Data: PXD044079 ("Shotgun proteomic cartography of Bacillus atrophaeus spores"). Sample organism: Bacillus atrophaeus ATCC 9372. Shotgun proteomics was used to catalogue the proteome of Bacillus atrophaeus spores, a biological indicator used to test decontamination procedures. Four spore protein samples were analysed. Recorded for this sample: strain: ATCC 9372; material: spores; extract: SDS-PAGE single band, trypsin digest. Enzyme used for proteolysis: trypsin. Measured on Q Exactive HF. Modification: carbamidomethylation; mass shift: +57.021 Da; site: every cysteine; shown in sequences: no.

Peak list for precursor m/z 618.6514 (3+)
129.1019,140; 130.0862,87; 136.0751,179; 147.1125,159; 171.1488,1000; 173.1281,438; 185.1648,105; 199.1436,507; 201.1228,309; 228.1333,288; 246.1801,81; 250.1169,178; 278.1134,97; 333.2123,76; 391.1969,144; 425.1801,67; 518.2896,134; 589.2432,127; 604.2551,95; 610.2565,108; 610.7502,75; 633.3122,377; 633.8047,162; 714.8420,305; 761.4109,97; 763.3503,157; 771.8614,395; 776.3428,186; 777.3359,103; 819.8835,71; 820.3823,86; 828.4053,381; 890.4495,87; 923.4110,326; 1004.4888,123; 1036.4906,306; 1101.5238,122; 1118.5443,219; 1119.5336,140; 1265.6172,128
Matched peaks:
147.1125 y1 +K
246.1801 y2 +V
333.2123 y3 +S
518.2896 y5 +AN
633.3122 y6 +D
761.4109 y7 +K
890.4495 y8 +E
1004.4888 y9 +N
1118.5443 y10 +N
1265.6172 y11 +F
714.8420 y12 2+ +Y
771.8614 y13 2+ +N
828.4053 y14 2+ +I
199.1436 b2 +VV
129.1019 y1-H2O
130.0862 y1-NH3
1101.5238 y10-NH3
763.3503 y13-NH3 2+
819.8835 y14-NH3 2+
171.1488 a2
228.1333 internal-IN
250.1169 internal-NY-CO
278.1134 internal-NY
391.1969 internal-INY
425.1801 internal-NYF
136.0751 imm Y
820.3823 y14-NH3 2+ isotope
Best candidate: VVINYFNNEKDANSVK
Certainty: high
PTMs: none
Formula: C82H128N22O27
Theoretical neutral mass: 1852.9319 Da
Mass error: +0.2 ppm
Share of listed intensity explained: 70%
Observed mass: 1852.932 Da
Order not fixed by the main ion series: A12-N13